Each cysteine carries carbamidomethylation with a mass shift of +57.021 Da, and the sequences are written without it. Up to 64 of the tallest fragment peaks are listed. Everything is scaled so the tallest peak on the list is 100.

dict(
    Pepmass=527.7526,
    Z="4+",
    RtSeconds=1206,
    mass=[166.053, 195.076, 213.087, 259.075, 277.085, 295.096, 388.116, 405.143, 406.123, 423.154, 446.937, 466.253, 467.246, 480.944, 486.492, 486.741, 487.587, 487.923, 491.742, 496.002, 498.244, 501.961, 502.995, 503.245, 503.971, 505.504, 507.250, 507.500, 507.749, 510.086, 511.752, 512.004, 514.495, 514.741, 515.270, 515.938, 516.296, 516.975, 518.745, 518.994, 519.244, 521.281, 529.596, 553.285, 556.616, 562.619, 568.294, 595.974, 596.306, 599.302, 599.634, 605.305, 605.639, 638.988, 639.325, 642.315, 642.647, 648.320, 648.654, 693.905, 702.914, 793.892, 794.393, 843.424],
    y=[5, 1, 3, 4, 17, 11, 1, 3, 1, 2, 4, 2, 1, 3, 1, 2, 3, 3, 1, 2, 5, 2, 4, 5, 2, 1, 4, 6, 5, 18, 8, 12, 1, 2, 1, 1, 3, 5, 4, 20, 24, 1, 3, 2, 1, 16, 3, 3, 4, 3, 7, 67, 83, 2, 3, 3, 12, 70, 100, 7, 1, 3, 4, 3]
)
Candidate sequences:
1. KRSPPSWCKTTGAEVQEM[Oxidation], probability 60%
What each peak is: 648.654 is b17^3 13C, 605.639 is b16^3 13C, 648.320 is b17^3, 605.305 is b16^3, 277.085 is y2-18, 562.619 is b15^3, 512.004 is prec-64^4 13C, 295.096 is y2, 511.752 is prec-64^4, 166.053 is y1, 794.393 is b14^2 13C, 529.596 is b14^3, 793.892 is b14^2, 843.424 is b15^2, 405.143 is y3-18, 423.154 is y3, 406.123 is y3-17

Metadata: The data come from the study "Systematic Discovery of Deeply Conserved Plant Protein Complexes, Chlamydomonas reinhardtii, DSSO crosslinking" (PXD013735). This one is from Chlamydomonas reinhardtii. The sample: run type: fraction series; strain: UTEX 90; material: whole-cell native extract; treatment: DSSO crosslinking (0.5 mM, 1 hour); extract: size exclusion chromatography fraction of native extract; fraction: SEC fraction 14. Digestion: chymotrypsin. Run on Orbitrap Fusion Lumos, fragmented with CID.